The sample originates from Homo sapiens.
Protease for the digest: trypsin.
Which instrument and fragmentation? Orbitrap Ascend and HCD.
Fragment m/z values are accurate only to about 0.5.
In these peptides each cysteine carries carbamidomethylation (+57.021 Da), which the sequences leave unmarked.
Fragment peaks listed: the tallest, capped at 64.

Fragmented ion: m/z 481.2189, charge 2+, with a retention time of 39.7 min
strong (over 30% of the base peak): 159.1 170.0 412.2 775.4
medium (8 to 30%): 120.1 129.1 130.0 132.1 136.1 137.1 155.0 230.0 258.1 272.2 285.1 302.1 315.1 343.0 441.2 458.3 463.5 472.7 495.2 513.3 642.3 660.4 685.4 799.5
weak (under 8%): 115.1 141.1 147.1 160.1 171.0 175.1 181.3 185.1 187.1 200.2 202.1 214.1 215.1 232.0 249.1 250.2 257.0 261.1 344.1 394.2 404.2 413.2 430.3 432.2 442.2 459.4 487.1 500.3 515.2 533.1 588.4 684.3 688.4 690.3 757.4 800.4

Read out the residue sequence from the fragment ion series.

The precursor is at m/z 481.2189, its charge is 2+, and its neutral mass is 960.423 Da.

y series (read from the C-terminus; start 19.018, water plus a proton):
y? 155.0: +136.0 = a stretch that the mass alone does not identify
y? 315.1: +160.1 = C(+57.02)
y? 412.2: +97.1 = P
y? 513.3: +101.1 = T
y? 660.4: +147.1 = F
y? 775.4: +115.0 = D
Last y ion to whole peptide (MH+): 186.0 = W

The steps fix WDFTPC<gap 136.0>, where a mass stands for residues that they leave open.

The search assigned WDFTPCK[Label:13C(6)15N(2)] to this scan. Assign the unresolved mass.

- K[Label:13C(6)15N(2)]: calculated 136.109, observed 136.0
Total: 960.425 Da calculated, 960.423 Da from the precursor.

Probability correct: 99%
Ions assigned:
| m/z | ion |
|---|---|
| 155.0 | y1 |
| 315.1 | y2 |
| 412.2 | y3 |
| 513.3 | y4 |
| 660.4 | y5 |
| 775.4 | y6 |
| 302.1 | b2 |
| 137.1 | y1-18 |
| 394.2 | y3-18 |
| 495.2 | y4-18 |
| 642.3 | y5-18 |
| 757.4 | y6-18 |
| 285.1 | b2-17 |
| 120.1 | immonium F |
| 413.2 | y3 M+1 |